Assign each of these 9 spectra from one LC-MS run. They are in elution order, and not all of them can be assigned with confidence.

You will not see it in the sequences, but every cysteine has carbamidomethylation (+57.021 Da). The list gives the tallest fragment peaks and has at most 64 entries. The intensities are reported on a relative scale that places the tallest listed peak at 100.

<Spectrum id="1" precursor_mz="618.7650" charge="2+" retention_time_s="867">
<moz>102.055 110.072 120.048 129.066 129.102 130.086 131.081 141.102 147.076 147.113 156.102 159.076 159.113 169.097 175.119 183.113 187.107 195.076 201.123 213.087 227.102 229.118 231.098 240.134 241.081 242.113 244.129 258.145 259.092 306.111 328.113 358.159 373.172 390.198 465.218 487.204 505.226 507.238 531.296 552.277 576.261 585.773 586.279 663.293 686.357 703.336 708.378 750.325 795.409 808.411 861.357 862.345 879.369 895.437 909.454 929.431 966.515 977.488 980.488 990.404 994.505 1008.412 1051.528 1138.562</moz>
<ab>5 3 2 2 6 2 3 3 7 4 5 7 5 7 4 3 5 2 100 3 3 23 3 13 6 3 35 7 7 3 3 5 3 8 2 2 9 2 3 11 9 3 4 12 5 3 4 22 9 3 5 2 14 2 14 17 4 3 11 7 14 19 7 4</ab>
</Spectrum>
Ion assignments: 147.11 -> y1; 390.20 -> y3; 505.23 -> y4; 576.26 -> y5; 663.29 -> y6; 750.33 -> y7; 879.37 -> y8; 1008.41 -> y9; 229.12 -> b2; 358.16 -> b3; 487.20 -> b4; 129.10 -> y1-H2O; 130.09 -> y1-NH3; 258.15 -> y2-H2O; 373.17 -> y3-NH3; 861.36 -> y8-H2O; 862.35 -> y8-NH3; 990.40 -> y9-H2O; 201.12 -> a2; 131.08 -> int. SA-CO; 159.08 -> int. SA; 231.10 -> int. EE-CO; 241.08 -> int. EE-H2O; 259.09 -> int. EE; 102.06 -> imm. E
Candidate: DIEESSADNEK
Reliability: 0.99
Probable second peptide in the scan: VSAANSRPPNPQ (2+), giving 147.08 -> y1; 187.11 -> b2; 244.13 -> y2; 552.28 -> y5; 686.36 -> b7; 708.38 -> y6; 795.41 -> y7; 909.45 -> y8; 980.49 -> y9; 994.51 -> b10; 1051.53 -> y10; 1138.56 -> y11

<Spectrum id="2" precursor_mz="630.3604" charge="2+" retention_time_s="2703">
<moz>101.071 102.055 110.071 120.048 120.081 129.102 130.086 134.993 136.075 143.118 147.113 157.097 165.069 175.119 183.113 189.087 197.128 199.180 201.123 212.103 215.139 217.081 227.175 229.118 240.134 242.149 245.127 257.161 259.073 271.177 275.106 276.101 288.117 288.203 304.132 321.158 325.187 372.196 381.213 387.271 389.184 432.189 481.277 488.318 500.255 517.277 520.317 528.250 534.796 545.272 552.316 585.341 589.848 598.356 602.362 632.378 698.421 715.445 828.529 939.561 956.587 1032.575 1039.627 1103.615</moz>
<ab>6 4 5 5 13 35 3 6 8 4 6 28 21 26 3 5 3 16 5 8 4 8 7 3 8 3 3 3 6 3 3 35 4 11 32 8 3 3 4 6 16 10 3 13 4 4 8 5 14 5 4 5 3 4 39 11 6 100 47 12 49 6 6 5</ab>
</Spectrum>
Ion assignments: 175.12 -> y1; 288.20 -> y2; 387.27 -> y3; 488.32 -> y4; 602.36 -> y5; 715.45 -> y6; 828.53 -> y7; 956.59 -> y8; 1103.62 -> y9; 552.32 -> y9++; 157.10 -> b2; 304.13 -> b3; 432.19 -> b4; 545.27 -> b5; 271.18 -> y2-NH3; 585.34 -> y5-NH3; 698.42 -> y6-NH3; 939.56 -> y8-NH3; 1039.63 -> y9-CH4SO; 520.32 -> y9-CH4SO++; 240.13 -> b3-CH4SO; 481.28 -> b5-CH4SO; 528.25 -> b5-NH3; 129.10 -> a2; 517.28 -> a5; 183.11 -> int. TV-H2O; 199.18 -> int. IL-CO; 201.12 -> int. TV; 227.18 -> int. IL; 242.15 -> int. QI; 276.10 -> int. M[+15.9949]Q; 389.18 -> int. M[+15.9949]QI; 101.07 -> imm. Q
Candidate: GVM[+15.9949]QILNTVIR
Reliability: 0.99

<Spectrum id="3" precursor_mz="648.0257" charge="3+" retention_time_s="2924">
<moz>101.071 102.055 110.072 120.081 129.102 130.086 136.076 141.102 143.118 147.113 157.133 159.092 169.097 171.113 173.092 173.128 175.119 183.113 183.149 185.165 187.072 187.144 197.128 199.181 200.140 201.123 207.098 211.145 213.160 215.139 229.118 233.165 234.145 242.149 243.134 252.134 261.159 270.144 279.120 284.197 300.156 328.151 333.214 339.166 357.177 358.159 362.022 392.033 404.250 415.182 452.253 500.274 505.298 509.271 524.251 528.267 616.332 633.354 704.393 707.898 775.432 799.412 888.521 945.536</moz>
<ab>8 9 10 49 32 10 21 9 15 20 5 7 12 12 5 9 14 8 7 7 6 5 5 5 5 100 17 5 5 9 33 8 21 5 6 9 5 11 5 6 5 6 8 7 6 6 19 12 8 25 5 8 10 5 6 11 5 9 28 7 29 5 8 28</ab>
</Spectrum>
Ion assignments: 147.11 -> y1; 234.15 -> y2; 333.21 -> y3; 404.25 -> y4; 505.30 -> y5; 633.35 -> y6; 704.39 -> y7; 775.43 -> y8; 888.52 -> y9; 945.54 -> y10; 707.90 -> y15++; 229.12 -> b2; 358.16 -> b3; 415.18 -> b4; 528.27 -> b5; 129.10 -> y1-H2O; 130.09 -> y1-NH3; 616.33 -> y6-NH3; 201.12 -> a2; 500.27 -> a5; 141.10 -> int. PA-CO; 143.12 -> int. GL-CO; 169.10 -> int. PA; 171.11 -> int. GL; 173.09 -> int. AT; 183.15 -> int. LP-CO; 187.07 -> int. EG; 211.15 -> int. LP; 215.14 -> int. IE-CO; 242.15 -> int. GLA; 243.13 -> int. IE; 252.13 -> int. PAT-H2O; 270.14 -> int. PAT; 284.20 -> int. LGL; 300.16 -> int. IEG; 357.18 -> int. PATS; 101.07 -> imm. Q; 102.06 -> imm. E
Candidate: DIEGLPATSLGLAAQTAVSK
Reliability: 0.90

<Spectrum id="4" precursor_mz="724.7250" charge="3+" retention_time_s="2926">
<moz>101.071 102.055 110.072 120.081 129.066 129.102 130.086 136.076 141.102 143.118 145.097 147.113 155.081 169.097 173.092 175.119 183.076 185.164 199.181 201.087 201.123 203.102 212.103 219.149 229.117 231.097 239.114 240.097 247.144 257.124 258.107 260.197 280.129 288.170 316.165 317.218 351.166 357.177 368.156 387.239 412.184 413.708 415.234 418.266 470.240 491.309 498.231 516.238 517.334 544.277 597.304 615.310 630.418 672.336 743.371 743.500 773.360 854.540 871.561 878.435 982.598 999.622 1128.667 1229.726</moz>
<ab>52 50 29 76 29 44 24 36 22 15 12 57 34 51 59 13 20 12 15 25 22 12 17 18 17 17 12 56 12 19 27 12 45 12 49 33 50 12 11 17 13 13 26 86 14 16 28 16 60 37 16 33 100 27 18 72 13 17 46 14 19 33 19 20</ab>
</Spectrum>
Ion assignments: 147.11 -> y1; 260.20 -> y2; 317.22 -> y3; 418.27 -> y4; 517.33 -> y5; 630.42 -> y6; 743.50 -> y7; 871.56 -> y8; 999.62 -> y9; 1128.67 -> y10; 201.09 -> b2; 615.31 -> b6; 129.10 -> y1-H2O; 130.09 -> y1-NH3; 201.12 -> y4-NH3++; 854.54 -> y8-NH3; 982.60 -> y9-NH3; 491.31 -> y9-H2O++; 183.08 -> b2-H2O; 280.13 -> b3-H2O; 351.17 -> b4-H2O; 498.23 -> b5-H2O; 597.30 -> b6-H2O; 102.06 -> a1; 173.09 -> a2; 141.10 -> int. AP-CO; 169.10 -> int. AP; 203.10 -> int. TE-CO; 219.15 -> int. FV-CO; 229.12 -> int. VE; 231.10 -> int. TE; 240.10 -> int. EQ-H2O; 247.14 -> int. FV; 257.12 -> int. QQ; 258.11 -> int. EQ; 316.17 -> int. PAF; 357.18 -> int. VEQ; 415.23 -> int. PAFV; 544.28 -> int. PAFVE; 672.34 -> int. PAFVEQ; 101.07 -> imm. Q; 120.08 -> imm. F
Candidate: EAPAFVEQATEQQIIVTGIK
Reliability: 0.50
Not ruled out: EAPAFVEQATEQQILVTGIK, 0.50
The I/L forms fit the peaks equally well.

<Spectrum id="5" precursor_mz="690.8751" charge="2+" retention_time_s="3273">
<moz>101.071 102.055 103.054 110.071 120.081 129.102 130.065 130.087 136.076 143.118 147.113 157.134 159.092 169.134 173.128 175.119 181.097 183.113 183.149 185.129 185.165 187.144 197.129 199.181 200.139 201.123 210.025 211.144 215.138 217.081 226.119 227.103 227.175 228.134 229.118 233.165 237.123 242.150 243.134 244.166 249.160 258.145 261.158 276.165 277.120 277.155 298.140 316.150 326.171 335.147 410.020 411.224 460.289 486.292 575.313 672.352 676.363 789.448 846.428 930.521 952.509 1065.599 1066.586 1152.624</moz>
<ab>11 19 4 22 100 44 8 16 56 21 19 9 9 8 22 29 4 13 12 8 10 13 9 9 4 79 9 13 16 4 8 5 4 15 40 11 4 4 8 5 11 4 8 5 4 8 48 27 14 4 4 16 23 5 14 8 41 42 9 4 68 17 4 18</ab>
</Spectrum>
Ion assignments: 175.12 -> y1; 276.17 -> y2; 460.29 -> y4; 575.31 -> y5; 676.36 -> y6; 789.45 -> y7; 952.51 -> y8; 1065.60 -> y9; 1152.62 -> y10; 229.12 -> b2; 316.15 -> b3; 298.14 -> b3-H2O; 411.22 -> b4-H2O; 201.12 -> a2; 157.13 -> int. LA-CO; 185.13 -> int. LA; 187.14 -> int. LT-CO; 197.13 -> int. LT-H2O; 215.14 -> int. LT; 217.08 -> int. TD; 249.16 -> int. LY-CO; 277.16 -> int. LY; 136.08 -> imm. Y
Candidate: DLSLYLTDLATR
Reliability: 0.99

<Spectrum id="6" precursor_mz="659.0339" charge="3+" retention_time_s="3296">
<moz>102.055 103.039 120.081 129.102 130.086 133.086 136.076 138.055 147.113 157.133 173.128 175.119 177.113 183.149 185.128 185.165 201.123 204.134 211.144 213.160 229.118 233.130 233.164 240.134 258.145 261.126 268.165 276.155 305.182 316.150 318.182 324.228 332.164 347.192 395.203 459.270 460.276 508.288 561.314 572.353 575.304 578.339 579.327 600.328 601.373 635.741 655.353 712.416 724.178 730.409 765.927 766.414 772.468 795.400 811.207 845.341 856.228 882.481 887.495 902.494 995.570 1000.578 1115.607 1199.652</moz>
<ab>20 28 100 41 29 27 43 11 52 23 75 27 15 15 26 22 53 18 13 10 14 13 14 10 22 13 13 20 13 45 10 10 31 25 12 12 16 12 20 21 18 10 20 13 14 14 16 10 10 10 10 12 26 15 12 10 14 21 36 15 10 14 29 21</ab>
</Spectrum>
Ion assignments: 147.11 -> y1; 204.13 -> y2; 305.18 -> y3; 655.35 -> y6; 882.48 -> y8; 995.57 -> y9; 1199.65 -> y11; 600.33 -> y11++; 730.41 -> y13++; 765.93 -> y14++; 185.13 -> b2; 332.16 -> b3; 129.10 -> y1-H2O; 130.09 -> y1-NH3; 268.17 -> b3-CH4SO; 157.13 -> a2; 240.13 -> int. VTG-H2O; 258.15 -> int. VTG; 318.18 -> int. FLG; 120.08 -> imm. F
Candidate: LAM[+15.9949]LAFLGFIVQHNVTGK
Reliability: 0.99

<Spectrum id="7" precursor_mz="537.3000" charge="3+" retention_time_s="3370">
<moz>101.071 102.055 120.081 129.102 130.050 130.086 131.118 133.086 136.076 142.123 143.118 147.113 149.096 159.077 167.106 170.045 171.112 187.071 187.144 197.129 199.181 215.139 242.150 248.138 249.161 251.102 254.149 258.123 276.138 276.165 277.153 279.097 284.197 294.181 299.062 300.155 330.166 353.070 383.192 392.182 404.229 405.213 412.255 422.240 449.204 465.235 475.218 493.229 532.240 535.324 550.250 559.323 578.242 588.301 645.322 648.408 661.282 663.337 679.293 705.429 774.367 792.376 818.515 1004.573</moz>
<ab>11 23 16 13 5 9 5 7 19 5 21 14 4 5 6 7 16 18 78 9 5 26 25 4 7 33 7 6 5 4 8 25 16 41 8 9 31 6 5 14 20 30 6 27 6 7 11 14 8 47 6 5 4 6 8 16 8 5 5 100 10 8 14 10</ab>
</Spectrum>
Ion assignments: 147.11 -> y1; 294.18 -> y2; 422.24 -> y3; 535.32 -> y4; 648.41 -> y5; 705.43 -> y6; 818.52 -> y7; 1004.57 -> y9; 215.14 -> b2; 330.17 -> b3; 493.23 -> b4; 663.34 -> b6; 792.38 -> b7; 129.10 -> y1-H2O; 130.09 -> y1-NH3; 277.15 -> y2-NH3; 404.23 -> y3-H2O; 405.21 -> y3-NH3; 197.13 -> b2-H2O; 475.22 -> b4-H2O; 588.30 -> b5-H2O; 645.32 -> b6-H2O; 774.37 -> b7-H2O; 187.14 -> a2; 465.24 -> a4; 143.12 -> int. LG-CO; 159.08 -> int. GE-CO; 171.11 -> int. LG; 187.07 -> int. GE; 242.15 -> int. IQ; 251.10 -> int. DY-CO; 279.10 -> int. DY; 284.20 -> int. IGL; 300.16 -> int. LGE; 392.18 -> int. IDY; 412.26 -> int. GLIQ; 449.20 -> int. DYLG; 101.07 -> imm. Q; 102.06 -> imm. E; 120.08 -> imm. F; 136.08 -> imm. Y
Candidate: TIDYLGEIGLIQFK
Reliability: 0.99

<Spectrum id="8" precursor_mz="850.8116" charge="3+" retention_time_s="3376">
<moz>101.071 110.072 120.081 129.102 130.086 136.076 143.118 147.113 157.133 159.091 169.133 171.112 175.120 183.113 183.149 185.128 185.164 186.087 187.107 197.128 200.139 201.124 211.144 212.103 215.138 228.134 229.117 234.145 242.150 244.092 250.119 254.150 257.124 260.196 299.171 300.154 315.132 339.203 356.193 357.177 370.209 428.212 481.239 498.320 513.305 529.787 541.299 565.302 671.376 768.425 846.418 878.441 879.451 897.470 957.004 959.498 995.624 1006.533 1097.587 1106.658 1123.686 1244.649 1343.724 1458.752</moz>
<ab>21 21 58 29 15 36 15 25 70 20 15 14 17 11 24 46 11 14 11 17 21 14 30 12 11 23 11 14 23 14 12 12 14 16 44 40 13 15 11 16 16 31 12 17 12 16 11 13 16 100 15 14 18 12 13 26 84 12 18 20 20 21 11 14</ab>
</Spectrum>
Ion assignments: 147.11 -> y1; 260.20 -> y2; 995.62 -> y9; 498.32 -> y9++; 1123.69 -> y10; 185.13 -> b2; 299.17 -> b3; 846.42 -> b8; 959.50 -> b9; 129.10 -> y1-H2O; 130.09 -> y1-NH3; 1106.66 -> y10-NH3; 157.13 -> a2; 242.15 -> int. VAA; 257.12 -> int. AAN; 339.20 -> int. IQP; 356.19 -> int. NIQ; 370.21 -> int. AANI; 101.07 -> imm. Q; 136.08 -> imm. Y
Candidate: AINYQAANIVAANIQPLQNLAVLK
Reliability: 0.90

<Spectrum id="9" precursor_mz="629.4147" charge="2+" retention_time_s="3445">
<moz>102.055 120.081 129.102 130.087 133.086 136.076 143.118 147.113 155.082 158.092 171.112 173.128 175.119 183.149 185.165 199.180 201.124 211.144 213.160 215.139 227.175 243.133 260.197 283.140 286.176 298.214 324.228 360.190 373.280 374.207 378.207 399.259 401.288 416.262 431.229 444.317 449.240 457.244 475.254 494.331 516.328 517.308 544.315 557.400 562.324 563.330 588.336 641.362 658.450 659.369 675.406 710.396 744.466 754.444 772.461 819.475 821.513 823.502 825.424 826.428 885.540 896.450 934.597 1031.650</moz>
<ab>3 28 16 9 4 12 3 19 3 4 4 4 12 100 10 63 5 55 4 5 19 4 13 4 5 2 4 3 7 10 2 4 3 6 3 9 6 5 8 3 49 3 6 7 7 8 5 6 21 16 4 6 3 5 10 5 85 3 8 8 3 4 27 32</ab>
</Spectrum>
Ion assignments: 147.11 -> y1; 260.20 -> y2; 373.28 -> y3; 444.32 -> y4; 557.40 -> y5; 658.45 -> y6; 821.51 -> y7; 934.60 -> y8; 1031.65 -> y9; 516.33 -> y9++; 227.18 -> b2; 324.23 -> b3; 885.54 -> b8; 129.10 -> y1-H2O; 130.09 -> y1-NH3; 199.18 -> a2; 183.15 -> int. LP-CO; 211.14 -> int. LP; 215.14 -> int. TL; 286.18 -> int. TLA; 298.21 -> int. LAL; 374.21 -> int. PLY; 399.26 -> int. TLAL; 449.24 -> int. YTLA; 475.25 -> int. PLYT; 588.34 -> int. PLYTL; 136.08 -> imm. Y
Candidate: LLPLYTLALLK
Reliability: 0.99

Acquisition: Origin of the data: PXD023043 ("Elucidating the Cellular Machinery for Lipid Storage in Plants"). The sample was obtained from Nicotiana benthamiana. The study searches for proteins that interact with lipid droplet biogenesis factors in plants. GFP-tagged Arabidopsis LDIP and SEIPIN1 (with or without co-expressed LEC2) or free GFP were transiently expressed in Nicotiana benthamiana leaves and captured on GFP-Trap beads, and co-purified proteins were identified by mass spectrometry. Experimental condition: material: leaf GFP affinity capture eluate; extract: GFP-Trap pull-down, in-gel trypsin digest. The digesting enzyme was trypsin. Which instrument? Q Exactive.